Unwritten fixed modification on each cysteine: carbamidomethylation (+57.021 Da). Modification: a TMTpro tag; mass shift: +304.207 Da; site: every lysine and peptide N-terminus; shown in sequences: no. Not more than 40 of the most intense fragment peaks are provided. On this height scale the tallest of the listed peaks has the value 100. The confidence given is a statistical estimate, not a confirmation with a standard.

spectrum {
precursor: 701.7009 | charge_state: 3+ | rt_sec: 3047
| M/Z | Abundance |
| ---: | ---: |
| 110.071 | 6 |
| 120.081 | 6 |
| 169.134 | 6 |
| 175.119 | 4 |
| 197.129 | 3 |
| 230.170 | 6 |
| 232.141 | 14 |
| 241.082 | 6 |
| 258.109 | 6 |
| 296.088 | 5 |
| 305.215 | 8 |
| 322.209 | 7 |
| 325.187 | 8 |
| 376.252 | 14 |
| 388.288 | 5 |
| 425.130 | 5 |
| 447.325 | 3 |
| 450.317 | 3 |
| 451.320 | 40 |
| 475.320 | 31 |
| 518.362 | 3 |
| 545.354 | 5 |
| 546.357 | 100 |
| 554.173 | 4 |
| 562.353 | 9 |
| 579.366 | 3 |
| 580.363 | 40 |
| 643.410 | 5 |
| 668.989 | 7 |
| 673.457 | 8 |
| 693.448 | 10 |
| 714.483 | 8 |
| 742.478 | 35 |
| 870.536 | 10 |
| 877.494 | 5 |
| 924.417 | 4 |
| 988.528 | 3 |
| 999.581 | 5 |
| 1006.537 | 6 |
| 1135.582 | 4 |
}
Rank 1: AVAPVQEES[Phospho]DLEK - 0.99
Modifications: phosphorylation on S9
Chemical formula: C76[13C]14H150N17[15N]4O33P
Calculated monoisotopic mass: 2102.0794 Da
Precursor error: +0.7 ppm
Neutral mass: 2102.081 Da
Peptide ends: one end was not made by the enzyme
Order not fixed by the main ion series: E8-D10
Assignments: b3 at 546.357, y1 at 451.320, y2 at 580.363, b5 at 742.478, b2 at 475.320, b1 at 376.252, b6 at 870.536, y3 at 693.448, y2-H2O at 562.353, a5 at 714.483, cleaved tag at 305.215, internal PVQ at 325.187, internal PV-CO at 169.134, internal QE at 258.109, y6-H3PO4 at 1006.537, y5-H3PO4 at 877.494, b4 at 643.410, b7 at 999.581, y7-H3PO4 at 1135.582, internal PV at 197.129, a3 at 518.362, a2 at 447.325

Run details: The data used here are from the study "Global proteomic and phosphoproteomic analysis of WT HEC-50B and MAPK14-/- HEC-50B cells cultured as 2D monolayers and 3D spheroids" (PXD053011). The sample derives from Homo sapiens. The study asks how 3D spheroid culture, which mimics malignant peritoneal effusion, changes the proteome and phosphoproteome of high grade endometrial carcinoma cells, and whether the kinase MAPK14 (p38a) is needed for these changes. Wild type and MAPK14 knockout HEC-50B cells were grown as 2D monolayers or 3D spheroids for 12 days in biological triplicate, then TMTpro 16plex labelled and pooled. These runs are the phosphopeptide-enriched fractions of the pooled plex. Conditions of this sample: strain: HEC-50B; material: cells; time: 12 days culture; extract: phosphopeptides (Fe-NTA enrichment); mixed conditions: wild type and MAPK14 knockout, 2D monolayer and 3D spheroid; fraction: 2. The proteins underwent trypsin digestion. Fragmentation was carried out by HCD, with Orbitrap Exploris 480 as the instrument.